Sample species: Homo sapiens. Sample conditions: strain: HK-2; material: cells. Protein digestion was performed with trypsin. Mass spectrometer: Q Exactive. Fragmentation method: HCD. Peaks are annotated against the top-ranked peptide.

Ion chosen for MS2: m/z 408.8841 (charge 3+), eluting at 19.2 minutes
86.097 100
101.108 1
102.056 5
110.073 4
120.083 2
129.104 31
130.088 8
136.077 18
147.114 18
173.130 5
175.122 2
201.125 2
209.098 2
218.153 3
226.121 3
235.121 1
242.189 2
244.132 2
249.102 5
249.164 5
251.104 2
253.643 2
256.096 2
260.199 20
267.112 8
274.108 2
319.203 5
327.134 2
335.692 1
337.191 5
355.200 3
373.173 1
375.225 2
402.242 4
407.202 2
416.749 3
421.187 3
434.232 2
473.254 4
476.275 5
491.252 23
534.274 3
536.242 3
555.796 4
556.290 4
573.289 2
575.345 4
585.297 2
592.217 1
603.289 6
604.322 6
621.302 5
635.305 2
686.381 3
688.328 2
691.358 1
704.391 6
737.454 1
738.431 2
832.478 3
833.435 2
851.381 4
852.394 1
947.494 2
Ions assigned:
y1 +K: 147.114
y2 +A: 218.153
y3 +T: 319.203
y4 +D: 434.232
y5 +G: 491.252
y7 +SI: 691.358
b2 +EH: 267.112
b4 +PG: 421.187
b5 +L: 534.274
b6 +S: 621.302
y1-H2O: 129.104
y1-NH3: 130.088
y2-NH3: 201.125
b2-H2O: 249.102
b6-H2O: 603.289
a1: 102.056
internal HP: 235.121
internal GDT-H2O: 256.096
internal GDT: 274.108
internal PGLS: 355.200
internal SIGD: 373.173
imm(L/I): 86.097
imm(K): 101.108
imm(H): 110.073
ID: EHPGLSIGDTAK (secure)
Modified residues: none | Error: +12.9 ppm | Intensity explained: 63% | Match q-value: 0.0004 | Organism: Homo sapiens | Neutral mass: 1223.630 Da | Peptide ends: one end was not made by the enzyme